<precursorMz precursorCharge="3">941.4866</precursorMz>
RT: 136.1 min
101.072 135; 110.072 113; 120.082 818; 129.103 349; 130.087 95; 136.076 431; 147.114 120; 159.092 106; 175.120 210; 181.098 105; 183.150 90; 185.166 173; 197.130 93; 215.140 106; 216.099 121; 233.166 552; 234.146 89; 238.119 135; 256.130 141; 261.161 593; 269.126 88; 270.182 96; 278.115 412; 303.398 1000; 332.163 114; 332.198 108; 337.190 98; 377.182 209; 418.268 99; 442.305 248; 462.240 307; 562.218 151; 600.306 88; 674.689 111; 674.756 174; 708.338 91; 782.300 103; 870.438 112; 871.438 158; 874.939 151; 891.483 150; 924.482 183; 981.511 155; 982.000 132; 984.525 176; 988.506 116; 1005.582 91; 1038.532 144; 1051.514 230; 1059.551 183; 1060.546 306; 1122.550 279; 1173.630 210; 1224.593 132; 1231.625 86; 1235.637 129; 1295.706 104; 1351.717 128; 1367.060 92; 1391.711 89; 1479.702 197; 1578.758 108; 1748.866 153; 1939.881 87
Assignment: LFASQEALDVGLVDEIAC[Carbamidomethyl]SKEEALSK (0.90)
Modified residues: carbamidomethylation on C18
Chemical formula: C122H200N30O44S
Calculated monoisotopic mass: 2821.4055 Da
Precursor neutral mass: 2821.438 Da
Residues the ladder does not order: L1-F2, S4-A7, G11-L12, D14-E15, S19-E22, A23-L24
Peak labels:
m/z 147.11: y1
m/z 234.15: y2
m/z 418.27: y4
m/z 891.48: y8
m/z 1051.51: y9
m/z 1122.55: y10
m/z 1235.64: y11
m/z 1479.70: y13
m/z 1578.76: y14
m/z 1748.87: y16
m/z 874.94: y16++
m/z 924.48: y17++
m/z 982.00: y18++
m/z 1038.53: y19++
m/z 261.16: b2
m/z 332.20: b3
m/z 129.10: y1-H2O
m/z 130.09: y1-NH3
m/z 233.17: a2
m/z 270.18: int VGL
m/z 101.07: imm. Q
m/z 120.08: imm. F

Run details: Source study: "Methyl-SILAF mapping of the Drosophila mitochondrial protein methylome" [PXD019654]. Biological source: Drosophila melanogaster. The digestion used trypsin. MS2 fragmentation method: HCD.